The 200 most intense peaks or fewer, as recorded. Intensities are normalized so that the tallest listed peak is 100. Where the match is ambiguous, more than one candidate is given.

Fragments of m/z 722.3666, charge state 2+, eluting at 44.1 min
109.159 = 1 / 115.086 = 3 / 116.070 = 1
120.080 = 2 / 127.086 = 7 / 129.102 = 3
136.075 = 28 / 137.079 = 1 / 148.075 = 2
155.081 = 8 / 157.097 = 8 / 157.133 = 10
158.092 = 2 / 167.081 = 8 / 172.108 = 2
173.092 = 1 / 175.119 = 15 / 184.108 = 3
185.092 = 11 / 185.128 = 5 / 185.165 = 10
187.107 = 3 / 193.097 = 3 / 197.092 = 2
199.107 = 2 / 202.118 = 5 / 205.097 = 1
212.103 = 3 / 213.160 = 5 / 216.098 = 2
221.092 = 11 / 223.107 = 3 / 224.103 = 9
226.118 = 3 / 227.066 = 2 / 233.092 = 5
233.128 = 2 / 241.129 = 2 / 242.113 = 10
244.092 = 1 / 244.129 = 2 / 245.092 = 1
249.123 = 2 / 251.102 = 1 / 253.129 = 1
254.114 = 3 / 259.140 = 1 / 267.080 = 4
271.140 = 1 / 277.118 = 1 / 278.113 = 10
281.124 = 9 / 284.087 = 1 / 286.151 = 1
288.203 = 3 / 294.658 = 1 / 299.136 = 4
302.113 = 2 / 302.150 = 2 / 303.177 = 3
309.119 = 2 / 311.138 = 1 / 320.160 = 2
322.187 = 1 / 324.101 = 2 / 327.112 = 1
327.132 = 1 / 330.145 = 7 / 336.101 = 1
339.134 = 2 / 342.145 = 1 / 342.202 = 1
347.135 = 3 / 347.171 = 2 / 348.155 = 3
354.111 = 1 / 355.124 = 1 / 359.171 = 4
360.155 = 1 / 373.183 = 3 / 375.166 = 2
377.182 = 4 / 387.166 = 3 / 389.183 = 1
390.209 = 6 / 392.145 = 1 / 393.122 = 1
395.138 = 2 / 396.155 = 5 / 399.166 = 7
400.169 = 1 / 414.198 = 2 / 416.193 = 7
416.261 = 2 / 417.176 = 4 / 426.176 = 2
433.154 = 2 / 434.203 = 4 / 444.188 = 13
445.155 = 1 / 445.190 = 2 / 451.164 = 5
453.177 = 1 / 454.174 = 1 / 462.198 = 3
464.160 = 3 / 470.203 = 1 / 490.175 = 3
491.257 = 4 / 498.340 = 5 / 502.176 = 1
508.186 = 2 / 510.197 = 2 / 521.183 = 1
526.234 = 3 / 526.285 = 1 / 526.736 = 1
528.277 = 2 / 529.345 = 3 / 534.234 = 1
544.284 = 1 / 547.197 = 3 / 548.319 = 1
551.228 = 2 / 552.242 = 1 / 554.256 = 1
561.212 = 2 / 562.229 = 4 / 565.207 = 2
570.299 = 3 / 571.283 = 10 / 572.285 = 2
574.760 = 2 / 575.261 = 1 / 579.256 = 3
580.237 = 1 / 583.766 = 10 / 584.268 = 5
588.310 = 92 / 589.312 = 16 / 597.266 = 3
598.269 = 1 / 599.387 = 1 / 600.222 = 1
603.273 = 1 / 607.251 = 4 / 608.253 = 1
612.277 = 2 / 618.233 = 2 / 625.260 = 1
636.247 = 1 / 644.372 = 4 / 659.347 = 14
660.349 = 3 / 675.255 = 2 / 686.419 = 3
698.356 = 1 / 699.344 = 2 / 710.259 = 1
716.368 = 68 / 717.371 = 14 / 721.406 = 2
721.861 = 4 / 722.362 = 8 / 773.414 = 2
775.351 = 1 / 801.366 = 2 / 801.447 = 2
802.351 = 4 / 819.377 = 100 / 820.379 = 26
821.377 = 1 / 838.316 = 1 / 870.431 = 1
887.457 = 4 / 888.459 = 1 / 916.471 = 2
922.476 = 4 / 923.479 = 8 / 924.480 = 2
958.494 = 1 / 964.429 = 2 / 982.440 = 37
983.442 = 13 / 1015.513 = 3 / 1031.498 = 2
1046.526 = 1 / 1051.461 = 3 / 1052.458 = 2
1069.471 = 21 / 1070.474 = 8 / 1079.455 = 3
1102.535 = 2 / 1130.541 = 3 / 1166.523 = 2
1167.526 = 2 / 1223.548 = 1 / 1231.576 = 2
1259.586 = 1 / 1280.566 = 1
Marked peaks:
y1 +R: 175.12
y2 +L: 288.20
y3 +Q: 416.26
y4 +L: 529.35
y5 +D: 644.37
y6 +E: 773.41
y7 +N: 887.46
y8 +A: 958.49
y9 +G: 1015.51
y10 +D: 1130.54
y11 +E: 1259.59
b2 +AI: 185.13
y1-NH3: 158.09
y7-NH3: 870.43
a2: 157.13
y7 isotope: 888.46
Leading candidate: AIEDGANEDLQLR (confidence 0.90)
Mass error: +12.8 ppm | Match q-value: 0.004 | Precursor neutral mass: 1442.719 Da

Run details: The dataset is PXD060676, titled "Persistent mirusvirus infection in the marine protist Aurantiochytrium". Recorded for this sample: organism: Aurantiochytrium limacinum; strain: ATCC MYA-1381. Protein digestion was performed with trypsin. The measurements used Orbitrap Fusion Lumos as the mass spectrometer and HCD for fragmentation.